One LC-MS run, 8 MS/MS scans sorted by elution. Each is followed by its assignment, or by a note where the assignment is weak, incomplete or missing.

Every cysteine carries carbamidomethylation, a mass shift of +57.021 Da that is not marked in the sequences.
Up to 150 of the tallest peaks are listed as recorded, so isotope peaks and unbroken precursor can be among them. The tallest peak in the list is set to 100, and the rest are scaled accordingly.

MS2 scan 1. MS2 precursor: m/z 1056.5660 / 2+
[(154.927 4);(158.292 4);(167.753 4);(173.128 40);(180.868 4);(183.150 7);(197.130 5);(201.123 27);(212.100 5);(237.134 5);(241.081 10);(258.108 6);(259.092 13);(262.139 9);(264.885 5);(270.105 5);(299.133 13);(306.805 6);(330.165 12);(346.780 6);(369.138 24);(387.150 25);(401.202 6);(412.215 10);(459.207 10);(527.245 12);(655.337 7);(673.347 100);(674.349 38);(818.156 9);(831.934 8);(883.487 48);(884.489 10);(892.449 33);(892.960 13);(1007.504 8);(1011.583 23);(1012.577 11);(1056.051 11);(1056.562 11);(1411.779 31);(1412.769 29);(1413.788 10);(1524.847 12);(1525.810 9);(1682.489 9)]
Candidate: SIEEQLGTEIKPIPSNIDK picked at isotope +1 [probable, 90%]
Mods: none; Calculated monoisotopic mass: 2110.1158 Da; Intensity explained: 69%; Taxon: Homo sapiens; Precursor neutral mass: 2111.117 Da (M+1 peak)
Labelled peaks:
mz,ion
262.14,y2
673.35,y6
883.49,y8
1011.58,y9
1411.78,y13
1524.85,y14
201.12,b2
330.17,b3
459.21,b4
655.34,y6-H2O
173.13,a2
241.08,internal EE-H2O
258.11,internal EQ
259.09,internal EE
299.13,internal PSN
369.14,internal EEQ-H2O
387.15,internal EEQ
401.20,internal LGTE
412.22,internal IPSN
527.25,internal PSNID
674.35,y6 isotope
884.49,y8 isotope

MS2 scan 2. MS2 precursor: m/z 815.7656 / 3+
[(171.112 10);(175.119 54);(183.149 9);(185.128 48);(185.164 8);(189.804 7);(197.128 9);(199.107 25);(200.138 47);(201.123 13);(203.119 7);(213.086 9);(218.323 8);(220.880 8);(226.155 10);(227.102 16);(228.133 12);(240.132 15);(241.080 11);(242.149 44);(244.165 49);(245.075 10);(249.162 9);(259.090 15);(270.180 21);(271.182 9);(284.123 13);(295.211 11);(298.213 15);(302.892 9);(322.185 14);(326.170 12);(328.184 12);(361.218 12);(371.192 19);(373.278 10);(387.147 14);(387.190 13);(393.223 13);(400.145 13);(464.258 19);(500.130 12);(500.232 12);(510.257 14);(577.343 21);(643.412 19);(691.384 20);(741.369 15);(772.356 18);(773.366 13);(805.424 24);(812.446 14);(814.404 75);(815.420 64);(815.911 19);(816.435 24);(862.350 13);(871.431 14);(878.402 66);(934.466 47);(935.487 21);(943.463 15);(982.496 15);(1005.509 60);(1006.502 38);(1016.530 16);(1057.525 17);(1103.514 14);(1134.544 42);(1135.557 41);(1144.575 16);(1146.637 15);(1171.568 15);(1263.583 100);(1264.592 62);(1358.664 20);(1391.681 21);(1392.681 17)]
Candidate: AKLQEEIQLKEEAENNLAAFR picked at isotope +1 [probable, 90%]
Mods: none; Calculated monoisotopic mass: 2443.2707 Da; Intensity explained: 42%; Taxon: Homo sapiens; Precursor neutral mass: 2444.275 Da (M+1 peak)
Labelled peaks:
mz,ion
175.12,y1
322.19,y2
393.22,y3
464.26,y4
577.34,y5
691.38,y6
805.42,y7
934.47,y8
1005.51,y9
1134.54,y10
1263.58,y11
1391.68,y12
200.14,b2
812.45,b7
1057.53,y18-H2O^2
295.21,b3-H2O
982.50,b17-NH3^2
815.42,parent^3
371.19,internal LQE
387.15,internal QEE
500.23,internal LQEE
1264.59,y11 isotope
1392.68,y12 isotope

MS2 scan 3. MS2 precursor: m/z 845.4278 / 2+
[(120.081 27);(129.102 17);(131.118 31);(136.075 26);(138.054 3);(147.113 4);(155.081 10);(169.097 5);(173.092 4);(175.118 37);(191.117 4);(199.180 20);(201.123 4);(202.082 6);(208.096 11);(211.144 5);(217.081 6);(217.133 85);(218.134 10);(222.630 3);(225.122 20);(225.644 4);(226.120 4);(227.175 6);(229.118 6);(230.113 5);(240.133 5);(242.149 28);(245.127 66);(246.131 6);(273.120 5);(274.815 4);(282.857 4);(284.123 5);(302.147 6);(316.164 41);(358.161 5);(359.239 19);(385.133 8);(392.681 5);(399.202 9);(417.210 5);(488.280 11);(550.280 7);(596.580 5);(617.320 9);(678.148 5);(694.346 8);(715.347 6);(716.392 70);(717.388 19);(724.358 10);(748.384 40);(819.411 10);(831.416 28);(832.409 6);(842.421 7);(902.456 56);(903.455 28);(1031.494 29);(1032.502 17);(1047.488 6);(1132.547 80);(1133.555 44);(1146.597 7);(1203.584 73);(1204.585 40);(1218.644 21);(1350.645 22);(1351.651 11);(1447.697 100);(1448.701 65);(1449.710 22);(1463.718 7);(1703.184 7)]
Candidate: LQPFATEADVEEALR picked at isotope +1 [probable, 90%]
Mods: none; Calculated monoisotopic mass: 1687.8417 Da; Intensity explained: 75%; Taxon: Homo sapiens; Precursor neutral mass: 1688.841 Da (M+1 peak)
Labelled peaks:
mz,ion
175.12,y1
359.24,y3
488.28,y4
617.32,y5
716.39,y6
831.42,y7
902.46,y8
1031.49,y9
1132.55,y10
1203.58,y11
1350.65,y12
1447.70,y13
724.36,y13^2
242.15,b2
715.35,y13-H2O^2
225.12,b2-NH3
155.08,internal AT-H2O
173.09,internal AT
201.12,internal VE-CO
217.13,internal PF-CO
226.12,internal QP
229.12,internal VE
245.13,internal PF
316.16,internal PFA
358.16,internal VEE
417.21,internal PFAT
120.08,imm(F)
218.13,internal PF-CO isotope
246.13,internal PF isotope
903.46,y8 isotope
1032.50,y9 isotope
1133.56,y10 isotope
1204.59,y11 isotope
1351.65,y12 isotope
1448.70,y13 isotope
1449.71,y13 2nd isotope

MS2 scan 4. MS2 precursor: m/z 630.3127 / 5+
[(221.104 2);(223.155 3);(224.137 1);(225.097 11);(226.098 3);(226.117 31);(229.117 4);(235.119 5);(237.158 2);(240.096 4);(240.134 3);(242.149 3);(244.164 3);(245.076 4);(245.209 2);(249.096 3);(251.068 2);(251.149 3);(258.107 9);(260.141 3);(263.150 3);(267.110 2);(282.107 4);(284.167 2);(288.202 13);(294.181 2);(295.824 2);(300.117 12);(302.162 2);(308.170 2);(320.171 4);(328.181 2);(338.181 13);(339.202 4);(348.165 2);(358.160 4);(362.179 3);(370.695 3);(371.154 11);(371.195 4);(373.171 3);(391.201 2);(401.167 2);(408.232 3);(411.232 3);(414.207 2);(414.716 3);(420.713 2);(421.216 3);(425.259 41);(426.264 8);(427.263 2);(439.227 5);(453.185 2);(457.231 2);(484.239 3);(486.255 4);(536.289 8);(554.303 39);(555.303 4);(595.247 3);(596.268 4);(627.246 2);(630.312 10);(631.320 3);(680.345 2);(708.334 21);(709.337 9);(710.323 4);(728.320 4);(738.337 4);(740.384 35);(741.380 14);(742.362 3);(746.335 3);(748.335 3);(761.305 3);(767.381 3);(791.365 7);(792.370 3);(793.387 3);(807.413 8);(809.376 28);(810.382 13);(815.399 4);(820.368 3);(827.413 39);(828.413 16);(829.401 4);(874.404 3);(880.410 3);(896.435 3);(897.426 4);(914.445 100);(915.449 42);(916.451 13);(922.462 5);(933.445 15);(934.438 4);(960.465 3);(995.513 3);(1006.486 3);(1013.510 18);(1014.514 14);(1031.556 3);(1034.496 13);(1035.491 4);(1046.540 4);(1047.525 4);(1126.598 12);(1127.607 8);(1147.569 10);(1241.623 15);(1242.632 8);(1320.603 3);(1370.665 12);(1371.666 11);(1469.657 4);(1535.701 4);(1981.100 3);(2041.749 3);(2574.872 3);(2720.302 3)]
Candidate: LTLSHPSDAPQIQ[Deamidated]EMKEDLVSSWEHIR [uncertain, 60%] / LTLSHPSDAPQIQEMKEDLVSSWEHIR picked at isotope +1 [outside chance, 35%]
Either deamidation, or the instrument picked a heavier isotope.
Taxon: Homo sapiens; Precursor neutral mass: 3146.527 Da
Labelled peaks (top candidate):
mz,ion
288.20,y2
425.26,y3
554.30,y4
740.38,y5
370.70,y5^2
827.41,y6
414.21,y6^2
914.45,y7
1013.51,y8
1126.60,y9
1241.62,y10
1370.67,y11
815.40,y13^2
922.46,b9
1147.57,b11
408.23,y3-NH3
536.29,y4-H2O
362.18,y5-NH3^2
896.44,y7-H2O
897.43,y7-NH3
995.51,y8-H2O
630.31,parent^5
223.16,internal HI-CO
225.10,internal SH
226.12,internal PQ
229.12,internal DL
235.12,internal HP
242.15,internal QI
245.08,internal ED
249.10,internal EH-H2O
251.15,internal HI
260.14,internal MK
267.11,internal EH
282.11,internal PSD-H2O
300.12,internal PSD
320.17,internal LSH-H2O
338.18,internal LSH
339.20,internal PQI
358.16,internal EDL
371.15,internal PSDA
373.17,internal KED
439.23,internal TLSH
453.19,internal WEH
457.23,internal EDLV
486.26,internal KEDL
596.27,internal PSDAPQ
226.10,internal SH isotope
426.26,y3 isotope
427.26,y3 2nd isotope
555.30,y4 isotope
828.41,y6 isotope
915.45,y7 isotope
916.45,y7 2nd isotope
1014.51,y8 isotope
1127.61,y9 isotope
1242.63,y10 isotope
1371.67,y11 isotope

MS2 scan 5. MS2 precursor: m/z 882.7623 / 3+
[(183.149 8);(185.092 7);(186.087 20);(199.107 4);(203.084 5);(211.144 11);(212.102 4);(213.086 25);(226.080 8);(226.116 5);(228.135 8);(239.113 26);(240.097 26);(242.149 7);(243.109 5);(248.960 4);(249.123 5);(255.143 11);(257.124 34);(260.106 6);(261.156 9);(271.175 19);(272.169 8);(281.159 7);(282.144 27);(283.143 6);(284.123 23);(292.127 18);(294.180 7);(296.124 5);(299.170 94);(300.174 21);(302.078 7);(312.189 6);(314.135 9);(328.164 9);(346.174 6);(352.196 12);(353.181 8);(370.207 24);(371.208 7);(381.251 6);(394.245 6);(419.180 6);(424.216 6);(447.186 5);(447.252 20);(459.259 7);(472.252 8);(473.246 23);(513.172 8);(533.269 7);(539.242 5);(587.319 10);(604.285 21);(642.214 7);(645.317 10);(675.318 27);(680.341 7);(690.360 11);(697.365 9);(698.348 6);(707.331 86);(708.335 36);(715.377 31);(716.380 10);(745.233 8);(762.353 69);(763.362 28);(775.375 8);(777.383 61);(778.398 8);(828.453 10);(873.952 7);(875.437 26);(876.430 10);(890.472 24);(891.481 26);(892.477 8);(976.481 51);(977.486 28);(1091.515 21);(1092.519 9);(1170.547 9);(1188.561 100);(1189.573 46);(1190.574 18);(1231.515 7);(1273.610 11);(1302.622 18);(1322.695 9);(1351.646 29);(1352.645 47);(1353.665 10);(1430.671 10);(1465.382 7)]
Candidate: QQLPTFLQQMQNPDTLSAMSNPR picked at isotope +1 [probable, 85%]
Mods: none; Calculated monoisotopic mass: 2644.2738 Da; Intensity explained: 58%; Taxon: Homo sapiens; Precursor neutral mass: 2645.265 Da (M+1 peak)
Labelled peaks:
mz,ion
272.17,y2
473.25,y4
604.29,y5
675.32,y6
762.35,y7
875.44,y8
976.48,y9
1091.52,y10
1188.56,y11
1302.62,y12
1430.67,y13
257.12,b2
370.21,b3
715.38,b6
828.45,b7
255.14,y2-NH3
1170.55,y11-H2O
707.33,y13-NH3^2
239.11,b2-H2O
240.10,b2-NH3
352.20,b3-H2O
353.18,b3-NH3
697.37,b6-H2O
698.35,b6-NH3
876.43,parent-H2O^3
183.15,internal LP-CO
185.09,internal PD-CO
199.11,internal PT
203.08,internal AM
211.14,internal LP
212.10,internal NP
213.09,internal PD
242.15,internal QL
243.11,internal QN
249.12,internal TF
260.11,internal QM
294.18,internal LPT-H2O
296.12,internal PDT-H2O
312.19,internal LPT
314.14,internal PDT
328.16,internal PTF-H2O
346.17,internal PTF
459.26,internal LPTF
587.32,internal PTFLQ
371.21,b3 isotope
716.38,b6 isotope
763.36,y7 isotope
977.49,y9 isotope
1092.52,y10 isotope
1189.57,y11 isotope
1190.57,y11 2nd isotope

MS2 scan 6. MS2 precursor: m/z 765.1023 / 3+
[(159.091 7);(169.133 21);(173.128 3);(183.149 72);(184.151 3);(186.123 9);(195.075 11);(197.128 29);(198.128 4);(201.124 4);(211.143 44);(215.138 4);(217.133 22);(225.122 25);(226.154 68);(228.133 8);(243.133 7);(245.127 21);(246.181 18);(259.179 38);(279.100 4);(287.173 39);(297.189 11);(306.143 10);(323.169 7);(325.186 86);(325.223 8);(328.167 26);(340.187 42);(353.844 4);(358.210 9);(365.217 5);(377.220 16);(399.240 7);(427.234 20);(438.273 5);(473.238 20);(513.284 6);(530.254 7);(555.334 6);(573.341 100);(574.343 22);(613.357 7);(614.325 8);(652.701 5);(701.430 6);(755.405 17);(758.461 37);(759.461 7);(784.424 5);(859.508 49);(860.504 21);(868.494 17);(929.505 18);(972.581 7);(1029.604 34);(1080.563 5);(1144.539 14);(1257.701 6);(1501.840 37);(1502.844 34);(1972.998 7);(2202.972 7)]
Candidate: [Carbamyl]-SLPLNPKPFLNGLTGKPVMVK [probable, 90%]
Mods: carbamylation on the N-terminus; Calculated monoisotopic mass: 2292.3028 Da; Intensity explained: 42%; Taxon: Homo sapiens; Precursor neutral mass: 2292.285 Da
Labelled peaks:
mz,ion
246.18,y2
377.22,y3
573.34,y5
287.17,y5^2
701.43,y6
758.46,y7
859.51,y8
972.58,y9
1029.60,y10
323.17,b3-H2O
325.19,internal PLN
325.22,internal KPV
328.17,internal PVM
358.21,internal PFL
427.23,internal PVMV
574.34,y5 isotope
759.46,y7 isotope
860.50,y8 isotope

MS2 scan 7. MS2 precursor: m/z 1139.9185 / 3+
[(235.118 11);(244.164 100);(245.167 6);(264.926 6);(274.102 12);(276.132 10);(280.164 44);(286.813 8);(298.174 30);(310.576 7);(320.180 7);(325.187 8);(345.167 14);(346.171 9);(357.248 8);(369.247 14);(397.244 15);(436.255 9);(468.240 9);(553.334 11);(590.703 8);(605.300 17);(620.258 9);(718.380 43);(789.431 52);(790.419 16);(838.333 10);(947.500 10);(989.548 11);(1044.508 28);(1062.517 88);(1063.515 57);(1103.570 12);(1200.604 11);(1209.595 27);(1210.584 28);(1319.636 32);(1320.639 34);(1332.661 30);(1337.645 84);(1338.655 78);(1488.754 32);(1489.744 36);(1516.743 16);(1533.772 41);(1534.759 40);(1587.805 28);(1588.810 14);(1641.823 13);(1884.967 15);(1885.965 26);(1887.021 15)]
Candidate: HPQELLASADFQPVPSIVGVN[Deamidated]NNEFGWLIPK [uncertain, 55%] / HPQELLASADFQPVPSIVGVNN[Deamidated]NEFGWLIPK [outside chance, 35%] / HPQELLASADFQPVPSIVGVNNN[Deamidated]EFGWLIPK [outside chance, 5%]
The fragments leave the site open.
Taxon: Homo sapiens; Precursor neutral mass: 3416.734 Da
Labelled peaks (top candidate):
mz,ion
244.16,y2
357.25,y3
989.55,y8
1103.57,y9
1332.66,y11
1488.75,y13
1587.81,y14
1884.97,y17
235.12,b2
605.30,b5
718.38,b6
789.43,b7
947.50,b9
1062.52,b10
1209.60,b11
1337.65,b12
1533.77,b14
1200.60,y10-NH3
345.17,b3-H2O
1044.51,b10-H2O
1319.64,b12-H2O
1320.64,b12-NH3
1516.74,b14-NH3
274.10,internal SAD
276.13,internal FQ
280.16,internal PSI-H2O
298.17,internal PSI
325.19,internal QPV
369.25,internal IVGV
397.24,internal VPSI
553.33,internal PSIVGV
245.17,y2 isotope
1063.52,b10 isotope
1338.66,b12 isotope
1588.81,y14 isotope
1885.97,y17 isotope

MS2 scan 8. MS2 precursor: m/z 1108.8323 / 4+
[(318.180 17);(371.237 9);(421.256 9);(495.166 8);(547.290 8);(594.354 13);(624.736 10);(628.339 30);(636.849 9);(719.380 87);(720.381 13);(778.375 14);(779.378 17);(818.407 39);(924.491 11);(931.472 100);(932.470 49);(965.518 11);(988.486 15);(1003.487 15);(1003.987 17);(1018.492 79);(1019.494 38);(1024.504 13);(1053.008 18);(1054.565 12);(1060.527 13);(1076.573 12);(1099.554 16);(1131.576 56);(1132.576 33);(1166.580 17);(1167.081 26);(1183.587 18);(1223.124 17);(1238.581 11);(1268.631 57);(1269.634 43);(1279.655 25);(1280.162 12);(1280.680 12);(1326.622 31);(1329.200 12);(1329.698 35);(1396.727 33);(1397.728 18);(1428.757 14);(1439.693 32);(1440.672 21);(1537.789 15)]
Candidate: VFAENKEIQKLAEQFVLLNLVYETTDKHLSPDGQYVPR [probable, 90%]
Mods: none; Calculated monoisotopic mass: 4431.3115 Da; Intensity explained: 70%; Taxon: Homo sapiens; Precursor neutral mass: 4431.300 Da
Labelled peaks:
mz,ion
371.24,y3
719.38,y6
1018.49,y9
1131.58,y10
1268.63,y11
1396.73,y12
1003.49,y17^2
1053.01,y18^2
1166.58,y20^2
1223.12,y21^2
1279.66,y22^2
1329.20,y23^2
318.18,b3
818.41,b7
931.47,b8
720.38,y6 isotope
932.47,b8 isotope
1003.99,y17^2 isotope
1019.49,y9 isotope
1132.58,y10 isotope
1167.08,y20^2 isotope
1269.63,y11 isotope
1280.16,y22^2 isotope
1329.70,y23^2 isotope
1397.73,y12 isotope

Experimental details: This sample is of Homo sapiens origin. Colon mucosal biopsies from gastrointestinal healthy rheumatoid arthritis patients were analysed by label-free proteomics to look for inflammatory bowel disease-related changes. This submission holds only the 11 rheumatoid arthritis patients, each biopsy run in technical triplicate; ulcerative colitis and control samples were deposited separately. Experimental condition: material: colon mucosa biopsy; clinical group: rheumatoid arthritis, gastrointestinal healthy; method: label-free LC-MS/MS, Q Exactive Plus, positive DDA. Peptides were generated by digestion with trypsin. Ion dissociation was performed by HCD.